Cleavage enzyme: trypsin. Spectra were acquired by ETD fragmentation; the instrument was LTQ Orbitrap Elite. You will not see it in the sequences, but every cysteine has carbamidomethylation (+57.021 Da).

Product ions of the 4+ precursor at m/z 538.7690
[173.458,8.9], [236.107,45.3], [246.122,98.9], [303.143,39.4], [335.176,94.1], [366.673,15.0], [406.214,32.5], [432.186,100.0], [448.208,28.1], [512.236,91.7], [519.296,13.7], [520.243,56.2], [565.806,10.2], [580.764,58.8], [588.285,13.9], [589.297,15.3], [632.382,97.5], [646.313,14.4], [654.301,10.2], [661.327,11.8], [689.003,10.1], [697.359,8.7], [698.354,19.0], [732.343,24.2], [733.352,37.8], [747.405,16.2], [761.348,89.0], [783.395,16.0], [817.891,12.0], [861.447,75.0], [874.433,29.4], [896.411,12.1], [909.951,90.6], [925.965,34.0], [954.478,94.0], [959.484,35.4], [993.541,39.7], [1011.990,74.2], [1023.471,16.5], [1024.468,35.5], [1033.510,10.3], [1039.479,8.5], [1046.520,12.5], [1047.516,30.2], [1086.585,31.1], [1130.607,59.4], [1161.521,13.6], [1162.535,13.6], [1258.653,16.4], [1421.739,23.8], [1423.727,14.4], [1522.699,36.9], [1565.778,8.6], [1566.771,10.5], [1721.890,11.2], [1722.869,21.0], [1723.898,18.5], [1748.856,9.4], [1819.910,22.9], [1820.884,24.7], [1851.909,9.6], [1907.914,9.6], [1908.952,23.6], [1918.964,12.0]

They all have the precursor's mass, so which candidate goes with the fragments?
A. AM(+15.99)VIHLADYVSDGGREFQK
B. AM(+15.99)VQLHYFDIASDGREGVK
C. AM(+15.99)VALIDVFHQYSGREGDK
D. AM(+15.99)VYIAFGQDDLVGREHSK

Select C (AM(+15.99)VALIDVFHQYSGREGDK).

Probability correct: 0.99
Assigned peaks:
c2 236.107
z2 246.122
z3 303.143
c3 335.176
z7²⁺ 366.673
c4 406.214
z4 432.186
z8²⁺ 448.208
z9²⁺ 512.236
c5 519.296
c10²⁺ 565.806
z10²⁺ 580.764
z5 588.285
z5+H 589.297
c6 632.382
z6+H 646.313
z11²⁺ 654.301
y6 661.327
z18³⁺ 689.003
z7 732.343
z7+H 733.352
c7 747.405
z13²⁺ 761.348
c14²⁺ 783.395
z14²⁺ 817.891
c15²⁺ 861.447
z15²⁺ 874.433
z8+H 896.411
z16²⁺ 909.951
c16²⁺ 925.965
c17²⁺ 954.478
z17²⁺ 959.484
c9 993.541
c18²⁺ 1011.990
z9 1023.471
z9+H 1024.468
y9 1039.479
c10 1130.607
c11 1258.653
c12 1421.739
z13+H 1522.699
c14 1565.778
c14+i 1566.771
c15 1721.890
z15+H 1748.856
z16+H 1819.910
z17+H 1918.964